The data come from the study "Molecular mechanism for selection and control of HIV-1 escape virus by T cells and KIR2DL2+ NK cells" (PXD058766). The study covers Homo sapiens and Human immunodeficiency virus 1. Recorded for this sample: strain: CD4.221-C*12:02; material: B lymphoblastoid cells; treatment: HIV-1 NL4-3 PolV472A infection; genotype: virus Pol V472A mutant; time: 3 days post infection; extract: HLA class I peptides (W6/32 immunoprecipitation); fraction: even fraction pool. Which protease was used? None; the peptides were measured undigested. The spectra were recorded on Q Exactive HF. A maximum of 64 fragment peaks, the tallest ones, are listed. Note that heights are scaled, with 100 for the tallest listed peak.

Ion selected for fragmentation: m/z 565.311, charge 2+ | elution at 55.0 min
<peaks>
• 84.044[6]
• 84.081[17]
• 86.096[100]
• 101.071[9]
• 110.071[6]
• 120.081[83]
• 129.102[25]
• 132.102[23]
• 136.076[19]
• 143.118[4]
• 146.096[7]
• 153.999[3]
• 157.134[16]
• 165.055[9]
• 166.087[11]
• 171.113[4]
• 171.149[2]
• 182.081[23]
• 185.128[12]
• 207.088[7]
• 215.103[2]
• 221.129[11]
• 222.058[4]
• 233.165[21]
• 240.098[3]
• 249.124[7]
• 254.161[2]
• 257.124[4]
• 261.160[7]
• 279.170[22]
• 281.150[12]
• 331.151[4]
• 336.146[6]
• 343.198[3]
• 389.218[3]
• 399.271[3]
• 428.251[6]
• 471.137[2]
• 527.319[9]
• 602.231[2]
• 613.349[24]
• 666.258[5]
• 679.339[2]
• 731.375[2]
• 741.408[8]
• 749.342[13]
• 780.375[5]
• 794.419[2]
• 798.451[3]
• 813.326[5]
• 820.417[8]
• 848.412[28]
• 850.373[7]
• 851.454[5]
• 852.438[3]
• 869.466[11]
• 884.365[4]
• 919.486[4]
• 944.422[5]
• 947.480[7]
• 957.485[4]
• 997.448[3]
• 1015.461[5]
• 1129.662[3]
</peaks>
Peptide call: FLQQPRPLM
Conf.: highly likely
PTMs: none; Calculated mass: 1128.6114 Da; Bond coverage: 3 of 8; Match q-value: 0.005; From protein: Germinal center-associated signaling and motility protein (GCSAM, Q8N6F7); Location: 160-168; Precursor neutral mass: 1128.607 Da; Order taken from the database: F1-L2, P5-M9
Explained peaks: 84.044 [imm. Q-NH3] | 86.096 [imm. L/I] | 101.071 [imm. Q] | 120.081 [imm. F] | 233.165 [a2] | 261.160 [b2] | 389.218 [b3] | 613.349 [y5] | 741.408 [y6] | 852.438 [y7-NH3] | 869.466 [y7]